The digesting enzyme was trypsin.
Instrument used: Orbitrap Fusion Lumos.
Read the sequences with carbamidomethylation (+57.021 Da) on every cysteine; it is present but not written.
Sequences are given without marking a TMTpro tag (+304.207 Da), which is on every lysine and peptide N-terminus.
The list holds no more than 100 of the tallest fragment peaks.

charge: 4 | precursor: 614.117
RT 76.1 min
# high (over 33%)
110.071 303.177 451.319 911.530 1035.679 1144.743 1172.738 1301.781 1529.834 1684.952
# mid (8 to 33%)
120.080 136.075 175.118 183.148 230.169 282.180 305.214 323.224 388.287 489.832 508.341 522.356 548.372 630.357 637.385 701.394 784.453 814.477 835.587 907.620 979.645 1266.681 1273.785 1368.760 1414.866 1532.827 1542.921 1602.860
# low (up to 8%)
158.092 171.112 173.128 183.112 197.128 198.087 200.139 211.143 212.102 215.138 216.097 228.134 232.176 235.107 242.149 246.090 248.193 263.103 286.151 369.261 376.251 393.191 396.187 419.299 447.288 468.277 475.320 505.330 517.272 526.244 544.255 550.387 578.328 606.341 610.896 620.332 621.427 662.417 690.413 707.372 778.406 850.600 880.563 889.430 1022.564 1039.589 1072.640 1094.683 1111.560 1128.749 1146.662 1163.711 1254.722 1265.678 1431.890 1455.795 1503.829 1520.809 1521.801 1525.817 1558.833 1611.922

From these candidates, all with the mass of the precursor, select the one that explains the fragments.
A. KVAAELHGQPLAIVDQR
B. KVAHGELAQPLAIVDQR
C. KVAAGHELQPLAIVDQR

C fits best. Matched b and y ion counts: 14 for A, 12 for B and 16 for C.

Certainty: 99%
Marked peaks: 175.12 [y_1] | 303.18 [y_2] | 517.27 [y_4] | 630.36 [y_5] | 701.39 [y_6] | 814.48 [y_7] | 911.53 [y_8] | 1039.59 [y_9] | 369.26 [b_1++] | 907.62 [b_3] | 489.83 [b_4++] | 1035.68 [b_5] | 1172.74 [b_6] | 1301.78 [b_7] | 1414.87 [b_8] | 1542.92 [b_9] | 158.09 [y_1-NH3] | 286.15 [y_2-NH3] | 1022.56 [y_9-NH3] | 1144.74 [a_6] | 1273.79 [a_7] | 171.11 [internal-VA] | 183.15 [internal-PL-CO] | 211.14 [internal-PL] | 242.15 [internal-LQ] | 282.18 [internal-PLA] | 110.07 [H immonium] | 305.21 [intact tag]